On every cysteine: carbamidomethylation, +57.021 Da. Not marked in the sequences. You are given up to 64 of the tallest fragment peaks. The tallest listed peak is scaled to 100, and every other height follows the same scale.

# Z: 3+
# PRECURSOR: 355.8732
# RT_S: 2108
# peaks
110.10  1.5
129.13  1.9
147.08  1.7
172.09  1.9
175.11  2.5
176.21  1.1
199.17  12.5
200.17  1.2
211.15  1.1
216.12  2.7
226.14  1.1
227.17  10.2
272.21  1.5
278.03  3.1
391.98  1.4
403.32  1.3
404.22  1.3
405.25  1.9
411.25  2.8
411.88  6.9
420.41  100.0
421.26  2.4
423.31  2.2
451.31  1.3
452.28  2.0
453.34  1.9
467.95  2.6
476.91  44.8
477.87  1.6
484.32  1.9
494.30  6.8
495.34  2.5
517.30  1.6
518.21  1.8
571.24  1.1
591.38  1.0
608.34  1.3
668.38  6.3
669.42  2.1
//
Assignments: 668.38 is y6 | 420.41 is y8(2+) +GN | 476.91 is y9(2+) +L | 227.17 is b2 +IL | 495.34 is b5 +GNP | 467.95 is y9-18(2+) | 199.17 is a2 | 669.42 is y6 isotope
Leading candidate: ILGNPSHTVK
Confidence in the match: 0.99
Competing matches: none
Matched intensity: 74%; Bond coverage: 4 of 9; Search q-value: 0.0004; Protein match: CTP synthase (pyrG, Q6MPP0); Residues whose order the peaks leave open: G3-N4, S6-K10

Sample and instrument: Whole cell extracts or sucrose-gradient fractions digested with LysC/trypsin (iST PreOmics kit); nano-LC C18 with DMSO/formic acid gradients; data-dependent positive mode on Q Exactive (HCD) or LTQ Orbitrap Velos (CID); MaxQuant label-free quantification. The sample: organism: Bdellovibrio bacteriovorus; material: cells; extract: sucrose gradient top fraction (soluble cytosolic proteins); method: LTQ Orbitrap Velos, CID, 120 min stepped gradient. Digestion was done with trypsin. The technique used to fragment the peptides was CID. Fragment m/z values are accurate only to about 0.5.